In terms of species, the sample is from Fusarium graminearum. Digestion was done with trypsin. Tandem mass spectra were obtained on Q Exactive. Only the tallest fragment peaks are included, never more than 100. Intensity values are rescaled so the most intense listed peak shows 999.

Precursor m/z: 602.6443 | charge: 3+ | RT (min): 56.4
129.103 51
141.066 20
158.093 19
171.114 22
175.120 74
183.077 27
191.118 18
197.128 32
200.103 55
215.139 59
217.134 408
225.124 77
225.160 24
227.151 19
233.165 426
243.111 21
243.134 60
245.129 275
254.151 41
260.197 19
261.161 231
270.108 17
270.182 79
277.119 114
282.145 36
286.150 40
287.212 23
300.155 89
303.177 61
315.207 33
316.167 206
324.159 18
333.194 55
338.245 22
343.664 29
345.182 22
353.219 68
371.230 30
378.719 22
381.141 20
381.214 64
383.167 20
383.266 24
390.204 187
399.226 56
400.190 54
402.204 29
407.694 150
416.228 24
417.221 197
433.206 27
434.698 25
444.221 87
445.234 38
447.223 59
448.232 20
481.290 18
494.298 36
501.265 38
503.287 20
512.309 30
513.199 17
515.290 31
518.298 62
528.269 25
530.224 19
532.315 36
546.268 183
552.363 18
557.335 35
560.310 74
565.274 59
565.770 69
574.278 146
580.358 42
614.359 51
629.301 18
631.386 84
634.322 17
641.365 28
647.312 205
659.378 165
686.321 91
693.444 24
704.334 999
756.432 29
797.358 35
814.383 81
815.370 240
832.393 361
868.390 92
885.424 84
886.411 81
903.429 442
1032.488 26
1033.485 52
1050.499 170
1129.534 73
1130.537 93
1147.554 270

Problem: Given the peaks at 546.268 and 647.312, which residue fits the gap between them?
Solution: Here the gap is 101.044, a match for threonine (T) with its residue mass of 101.048.

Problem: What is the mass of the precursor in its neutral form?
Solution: The calculation (m/z − 1.00728) × 3 returns 1804.911 Da.

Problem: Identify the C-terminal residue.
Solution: Arginine (R).

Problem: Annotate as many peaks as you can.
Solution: 175.120 y1+ +R | 303.177 y2+ +Q | 417.221 y3+ +N | 546.268 y4+ +E | 647.312 y5+ +T | 324.159 y5++ | 704.334 y6+ +G | 832.393 y7+ +Q | 903.429 y8+ +A | 1050.499 y9+ +F | 1147.554 y10+ +P | 574.278 y10++ | 261.161 b2+ +LF | 390.204 b3+ +E | 503.287 b4+ +L | 560.310 b5+ +G | 659.378 b6+ +V | 756.432 b7+ +P | 158.093 y1-NH3+ | 286.150 y2-NH3+ | 629.301 y5-H2O+ | 686.321 y6-H2O+ | 343.664 y6-H2O++ | 814.383 y7-H2O+ | 815.370 y7-NH3+ | 407.694 y7-H2O++ | 885.424 y8-H2O+ | 886.411 y8-NH3+ | 1032.488 y9-H2O+ | 1129.534 y10-H2O+ | 565.274 y10-H2O++ | 565.770 y10-NH3++ | 641.365 b6-H2O+ | 233.165 a2+ | 532.315 a5+ | 631.386 a6+ | 171.114 internal LG | 197.128 internal VP | 200.103 internal AQ | 215.139 internal EL-CO | 217.134 internal PF-CO | 225.124 internal EL-H2O | 243.111 internal NQ | 243.134 internal EL | 245.129 internal PF | 254.151 internal GVP | 270.182 internal LGV | 277.119 internal FE | 282.145 internal ELG-H2O | 300.155 internal ELG | 316.167 internal PFA | 399.226 internal ELGV | 447.223 internal FELG | 1130.537 y10-H2O+ iso1

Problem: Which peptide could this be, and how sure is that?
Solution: LFELGVPFAQGTENQR
ID confidence: 0.99